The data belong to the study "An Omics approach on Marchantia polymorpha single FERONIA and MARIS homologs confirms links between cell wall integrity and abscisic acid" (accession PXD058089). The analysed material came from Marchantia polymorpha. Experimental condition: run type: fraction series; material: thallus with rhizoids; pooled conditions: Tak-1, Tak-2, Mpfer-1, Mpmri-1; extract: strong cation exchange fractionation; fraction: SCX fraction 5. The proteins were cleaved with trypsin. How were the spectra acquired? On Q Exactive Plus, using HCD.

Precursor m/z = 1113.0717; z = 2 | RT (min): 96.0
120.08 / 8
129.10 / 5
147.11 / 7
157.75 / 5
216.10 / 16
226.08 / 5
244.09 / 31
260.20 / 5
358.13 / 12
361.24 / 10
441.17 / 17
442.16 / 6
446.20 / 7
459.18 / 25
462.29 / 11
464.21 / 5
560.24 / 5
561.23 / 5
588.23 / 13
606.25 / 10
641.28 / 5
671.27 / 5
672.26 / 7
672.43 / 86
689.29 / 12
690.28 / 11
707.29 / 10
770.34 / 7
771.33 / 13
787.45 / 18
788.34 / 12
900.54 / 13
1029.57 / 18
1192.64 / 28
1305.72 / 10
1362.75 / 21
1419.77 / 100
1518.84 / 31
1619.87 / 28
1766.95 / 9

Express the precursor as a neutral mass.
Taking the proton mass 1.00728 off the m/z and then multiplying by 2 gives 2224.129 Da.

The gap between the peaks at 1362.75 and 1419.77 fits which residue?
The gap comes to 57.02. The residue that fits is glycine (G), residue mass 57.02.

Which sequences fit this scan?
{"NENTFTVGGLYELDPLTTLK": "99%"}

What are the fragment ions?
[(120.08, "Imm-F"), (129.10, "y1-H2O+"), (147.11, "y1+"), (216.10, "a2+"), (226.08, "b2-H2O+"), (244.09, "b2+"), (260.20, "y2+"), (358.13, "b3+"), (361.24, "y3+"), (441.17, "b4-H2O+"), (459.18, "b4+"), (462.29, "y4+"), (464.21, "int(NTFT)"), (588.23, "b5-H2O+"), (606.25, "b5+"), (672.43, "y6+"), (689.29, "b6-H2O+"), (690.28, "b6-NH3+"), (707.29, "b6+"), (787.45, "y7+"), (900.54, "y8+"), (1029.57, "y9+"), (1192.64, "y10+"), (1305.72, "y11+"), (1362.75, "y12+"), (1419.77, "y13+"), (1518.84, "y14+"), (1619.87, "y15+"), (1766.95, "y16+")]

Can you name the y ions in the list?
y1, y2, y3, y4, y6, y7, y8, y9, y10, y11, y12, y13, y14, y15 and y16.